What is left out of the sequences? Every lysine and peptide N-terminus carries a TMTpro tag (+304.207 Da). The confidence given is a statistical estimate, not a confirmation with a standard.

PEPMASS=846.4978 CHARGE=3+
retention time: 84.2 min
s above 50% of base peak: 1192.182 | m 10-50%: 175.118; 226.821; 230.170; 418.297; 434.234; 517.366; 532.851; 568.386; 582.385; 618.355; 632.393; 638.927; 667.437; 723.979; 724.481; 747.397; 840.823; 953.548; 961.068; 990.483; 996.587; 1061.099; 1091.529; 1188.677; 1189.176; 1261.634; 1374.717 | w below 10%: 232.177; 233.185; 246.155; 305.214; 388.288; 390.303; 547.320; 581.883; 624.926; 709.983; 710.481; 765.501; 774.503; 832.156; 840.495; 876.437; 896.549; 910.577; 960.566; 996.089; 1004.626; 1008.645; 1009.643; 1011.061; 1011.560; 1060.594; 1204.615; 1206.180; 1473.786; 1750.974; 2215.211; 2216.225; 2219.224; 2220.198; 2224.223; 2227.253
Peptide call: LVDKVIGITNEEAISTAR
Match confidence: 0.99
PTMs: only the fixed ones
Formula: C99[13C]14H195N25[15N]4O35
Theoretical neutral mass: 2536.4721 Da
Precursor mass error: -0.2 ppm
Explained intensity: 63%
Observed mass: 2536.472 Da
Order not fixed by the main ion series: S15-T16
Marked peaks: [(175.118, "y1"), (246.155, "y2"), (305.214, "intact tag"), (390.303, "a1"), (418.297, "b1"), (434.234, "y4"), (517.366, "b2"), (532.851, "b4^2+"), (547.320, "y5"), (582.385, "b5^2+"), (618.355, "y6"), (632.393, "b3"), (638.927, "b6^2+"), (667.437, "b7^2+"), (723.979, "b8^2+"), (724.481, "b8^2+ M+1"), (747.397, "y7"), (765.501, "b9-H2O^2+"), (774.503, "b9^2+"), (840.495, "prec-H2O^3+"), (840.823, "prec-NH3^3+"), (876.437, "y8"), (953.548, "y15^2+"), (960.566, "b12^2+"), (961.068, "b12^2+ M+1"), (990.483, "y9"), (996.089, "b13^2+"), (996.587, "b13^2+ M+1"), (1011.061, "y16^2+"), (1011.560, "y16^2+ M+1"), (1060.594, "y17^2+"), (1061.099, "y17^2+ M+1"), (1091.529, "y10"), (1204.615, "y11"), (1261.634, "y12"), (1374.717, "y13"), (1473.786, "y14")]

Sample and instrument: Digested with trypsin. Acquisition was done on Orbitrap Fusion Lumos.